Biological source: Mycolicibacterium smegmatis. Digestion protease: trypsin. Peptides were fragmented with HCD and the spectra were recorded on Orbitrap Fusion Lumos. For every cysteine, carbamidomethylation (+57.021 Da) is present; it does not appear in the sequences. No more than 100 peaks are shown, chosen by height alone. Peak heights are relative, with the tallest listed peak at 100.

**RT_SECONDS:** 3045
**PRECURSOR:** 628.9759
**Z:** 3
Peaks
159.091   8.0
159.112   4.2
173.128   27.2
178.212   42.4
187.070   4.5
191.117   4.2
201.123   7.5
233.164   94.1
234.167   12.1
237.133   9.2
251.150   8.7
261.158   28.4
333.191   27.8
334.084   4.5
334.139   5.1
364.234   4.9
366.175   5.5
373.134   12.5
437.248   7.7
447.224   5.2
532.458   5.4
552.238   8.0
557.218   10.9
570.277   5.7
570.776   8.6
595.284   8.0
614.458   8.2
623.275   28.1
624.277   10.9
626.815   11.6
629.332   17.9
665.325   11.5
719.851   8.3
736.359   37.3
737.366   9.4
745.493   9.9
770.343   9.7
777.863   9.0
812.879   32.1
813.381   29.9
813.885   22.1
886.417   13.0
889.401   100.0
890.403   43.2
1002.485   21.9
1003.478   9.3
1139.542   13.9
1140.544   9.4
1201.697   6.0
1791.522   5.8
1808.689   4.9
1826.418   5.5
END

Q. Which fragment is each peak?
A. 159.091 is imm. W, 187.070 is int. AD, 233.164 is a2, 234.167 is a2 isotope, 251.150 is int. IH, 261.158 is b2, 333.191 is y2, 334.139 is int. FAD, 364.234 is int. IHI, 366.175 is int. DIH, 373.134 is int. ADAD, 447.224 is b4, 557.218 is int. PTQDD, 570.277 is y9++, 626.815 is y10++, 719.851 is y12++, 812.879 is y14++, 813.381 is y14++ isotope, 813.885 is y14++ 2nd isotope, 886.417 is y15++, 889.401 is y7, 890.403 is y7 isotope, 1002.485 is y8, 1139.542 is y9, 1140.544 is y9 isotope

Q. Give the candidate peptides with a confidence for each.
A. LFADADIHIPTQDDWK (prob. 0.99)
Apparently also in the isolation window: SIVHPSYNSNTLNNDIMLIKLK/4 at m/z 629.34, with 201.123 is b2, 437.248 is b4, 614.458 is y5, 745.493 is y6, 1201.697 is y10